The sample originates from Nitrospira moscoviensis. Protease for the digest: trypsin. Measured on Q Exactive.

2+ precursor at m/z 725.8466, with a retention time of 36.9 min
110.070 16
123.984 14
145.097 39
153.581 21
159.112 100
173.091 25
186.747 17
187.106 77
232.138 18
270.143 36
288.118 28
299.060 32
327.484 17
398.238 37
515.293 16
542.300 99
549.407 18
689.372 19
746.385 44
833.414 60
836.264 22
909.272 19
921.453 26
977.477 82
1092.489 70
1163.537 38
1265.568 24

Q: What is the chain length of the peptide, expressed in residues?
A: It contains 16 residues.

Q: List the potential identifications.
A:
1. SVTADGSSGFPAAAGR, probability 99%

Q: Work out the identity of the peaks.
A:
232.138  y2
542.300  y6
689.372  y7
746.385  y8
833.414  y9
977.477  y11
1092.489  y12
1163.537  y13
187.106  b2
270.143  b3-H2O
159.112  a2
145.097  int. TA-CO
173.091  int. TA
288.118  int. TAD

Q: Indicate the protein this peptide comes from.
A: S-transferase (yqjG, A0A0K2GH94), residues 27 to 42.

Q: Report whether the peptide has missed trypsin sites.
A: None present.